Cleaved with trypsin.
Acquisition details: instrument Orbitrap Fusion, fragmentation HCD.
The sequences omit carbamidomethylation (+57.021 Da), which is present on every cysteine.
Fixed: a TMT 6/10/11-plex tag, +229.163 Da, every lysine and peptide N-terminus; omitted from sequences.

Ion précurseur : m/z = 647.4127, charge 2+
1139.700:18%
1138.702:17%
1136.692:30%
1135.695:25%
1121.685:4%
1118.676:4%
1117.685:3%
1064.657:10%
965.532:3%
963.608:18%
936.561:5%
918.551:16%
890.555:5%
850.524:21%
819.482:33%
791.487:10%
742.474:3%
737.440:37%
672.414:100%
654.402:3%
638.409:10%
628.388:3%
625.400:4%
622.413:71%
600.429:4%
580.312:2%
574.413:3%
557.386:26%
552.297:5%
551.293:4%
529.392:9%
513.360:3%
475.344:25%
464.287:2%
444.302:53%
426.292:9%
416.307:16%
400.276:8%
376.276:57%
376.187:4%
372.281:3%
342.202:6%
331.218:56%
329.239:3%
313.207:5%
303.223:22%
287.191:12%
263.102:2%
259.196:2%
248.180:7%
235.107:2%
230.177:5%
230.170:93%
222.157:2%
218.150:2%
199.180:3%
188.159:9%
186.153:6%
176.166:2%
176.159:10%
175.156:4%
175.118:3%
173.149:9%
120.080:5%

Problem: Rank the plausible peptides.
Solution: TLIDFVK
P(correct): 99%

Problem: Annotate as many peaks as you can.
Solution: b4 (672.414), intact tag (230.170), y3 (622.413), y1 (376.276), b1 (331.218), b2 (444.302), y4 (737.440), b5 (819.482), b3 (557.386), y2 (475.344), a1 (303.223), y5 (850.524), y6 (963.608), a2 (416.307), b6 (918.551), a5 (791.487), precursor-18(2+) (638.409), a3 (529.392), b2-18 (426.292), int LID (342.202), imm. F (120.080), a6 (890.555), int IDF (376.187), b4-18 (654.402), int DF-28 (235.107), int DF (263.102)

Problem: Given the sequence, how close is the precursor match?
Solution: The error is -0.1 ppm, given a calculated m/z of 647.4128.

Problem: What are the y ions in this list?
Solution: y1, y2, y3, y4, y5 and y6.